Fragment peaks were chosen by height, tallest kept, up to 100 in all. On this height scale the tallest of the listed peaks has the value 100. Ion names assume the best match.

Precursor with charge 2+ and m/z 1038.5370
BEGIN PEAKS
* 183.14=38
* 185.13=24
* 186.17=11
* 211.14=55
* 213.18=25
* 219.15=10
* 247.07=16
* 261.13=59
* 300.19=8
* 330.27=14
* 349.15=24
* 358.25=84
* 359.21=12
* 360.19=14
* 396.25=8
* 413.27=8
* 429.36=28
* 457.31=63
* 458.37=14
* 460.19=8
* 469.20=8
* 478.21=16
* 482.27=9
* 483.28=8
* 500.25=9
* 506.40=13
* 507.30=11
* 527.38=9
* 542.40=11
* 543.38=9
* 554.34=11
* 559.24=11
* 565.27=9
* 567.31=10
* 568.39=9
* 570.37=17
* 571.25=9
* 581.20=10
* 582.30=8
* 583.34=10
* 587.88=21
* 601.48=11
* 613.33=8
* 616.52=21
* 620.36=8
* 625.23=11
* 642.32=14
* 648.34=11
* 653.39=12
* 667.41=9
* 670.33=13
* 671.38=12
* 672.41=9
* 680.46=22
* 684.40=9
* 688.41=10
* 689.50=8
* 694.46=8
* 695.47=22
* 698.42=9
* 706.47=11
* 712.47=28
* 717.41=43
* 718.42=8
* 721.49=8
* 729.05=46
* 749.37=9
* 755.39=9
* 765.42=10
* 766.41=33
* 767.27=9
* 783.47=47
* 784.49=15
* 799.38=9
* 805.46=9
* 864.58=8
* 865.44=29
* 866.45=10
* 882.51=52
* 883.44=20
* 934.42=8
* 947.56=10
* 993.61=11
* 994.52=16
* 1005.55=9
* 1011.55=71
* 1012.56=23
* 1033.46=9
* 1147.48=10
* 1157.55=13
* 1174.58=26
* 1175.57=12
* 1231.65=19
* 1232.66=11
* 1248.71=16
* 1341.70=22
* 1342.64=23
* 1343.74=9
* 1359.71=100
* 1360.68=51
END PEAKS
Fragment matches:
a2: 185.13
b2: 213.18
y2: 261.13
y3: 360.19
b4: 413.27
y4: 507.30
b5: 527.38
b6-NH3: 567.31
y5: 620.36
a7: 684.40
b7-H2O: 694.46
b7-NH3: 695.47
b7: 712.47
y6: 717.41
y6 iso1: 718.42
a8: 755.39
b8-H2O: 765.42
b8-NH3: 766.41
b8-NH3 iso1: 767.27
b8: 783.47
b8 iso1: 784.49
b9-H2O: 864.58
b9-NH3: 865.44
b9-NH3 iso1: 866.45
b9: 882.51
b9 iso1: 883.44
b10-H2O: 993.61
b10-NH3: 994.52
b10: 1011.55
b10 iso1: 1012.56
b11-NH3: 1157.55
b11: 1174.58
b11 iso1: 1175.57
b12: 1231.65
b12 iso1: 1232.66
b13-H2O: 1341.70
b13-NH3: 1342.64
b13-NH3 iso1: 1343.74
b13: 1359.71
b13 iso1: 1360.68
Top hit: VLAENGQAVEYGQPLFVIE
Certainty: 0.90
Next best: -
Formula: C95H146N22O30
Calculated monoisotopic mass: 2075.0575 Da
Bonds covered: 14 of 18
Precursor neutral mass: 2075.059 Da
Residues whose order the peaks leave open: V1-L2, A3-E4, G6-Q7, I18-E19

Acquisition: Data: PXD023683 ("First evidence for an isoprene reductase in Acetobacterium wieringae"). The sample: organism: enrichment culture (Acetobacterium wieringae and Comamonas sp.); material: cells; medium: H2/bicarbonate minimal medium; treatment: no isoprene; time: 10 days. Peptides were produced with trypsin as the protease. Data were collected with HCD fragmentation on Orbitrap Fusion Lumos. The fragment scans are low resolution (about ±0.5 m/z).